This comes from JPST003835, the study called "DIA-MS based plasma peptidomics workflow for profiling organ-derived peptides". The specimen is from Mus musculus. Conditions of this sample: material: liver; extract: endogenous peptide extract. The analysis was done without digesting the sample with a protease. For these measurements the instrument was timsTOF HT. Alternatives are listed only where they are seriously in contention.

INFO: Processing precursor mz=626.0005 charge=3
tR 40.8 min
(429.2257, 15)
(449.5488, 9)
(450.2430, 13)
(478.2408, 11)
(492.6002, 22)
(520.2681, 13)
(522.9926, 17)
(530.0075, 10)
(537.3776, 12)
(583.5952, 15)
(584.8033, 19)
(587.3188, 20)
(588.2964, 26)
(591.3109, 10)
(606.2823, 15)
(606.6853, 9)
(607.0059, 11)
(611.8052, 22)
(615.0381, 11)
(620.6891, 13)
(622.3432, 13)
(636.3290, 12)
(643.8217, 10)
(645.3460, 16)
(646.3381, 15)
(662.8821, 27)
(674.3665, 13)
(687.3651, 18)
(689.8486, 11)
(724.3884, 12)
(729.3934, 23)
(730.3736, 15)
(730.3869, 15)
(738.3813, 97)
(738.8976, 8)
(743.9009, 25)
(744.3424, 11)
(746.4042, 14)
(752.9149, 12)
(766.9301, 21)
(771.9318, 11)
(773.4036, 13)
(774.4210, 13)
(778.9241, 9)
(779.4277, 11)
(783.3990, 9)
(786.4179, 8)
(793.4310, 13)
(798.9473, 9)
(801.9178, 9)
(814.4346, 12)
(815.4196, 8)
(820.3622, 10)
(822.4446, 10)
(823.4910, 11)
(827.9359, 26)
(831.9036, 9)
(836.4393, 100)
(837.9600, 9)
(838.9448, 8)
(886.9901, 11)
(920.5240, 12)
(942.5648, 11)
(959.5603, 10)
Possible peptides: {"SGTDKVIKLWDMTPVVS": 0.90}
Modifications: none
Chemical formula: C84H138N20O26S
Matched intensity: 28%
Cleavages seen: 5 of 16
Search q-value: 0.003
Protein: WD repeat and FYVE domain-containing protein 2 (Wdfy2, Q8BUB4)
Protein positions: 384-400
Protein's organism: Mus musculus
Measured neutral mass: 1874.980 Da
Peak annotations:
mz,ion
588.2964,b6
622.3432,b11++
636.3290,y11-NH3++
738.3813,b13++
827.9359,b15-NH3++
836.4393,b15++
942.5648,b9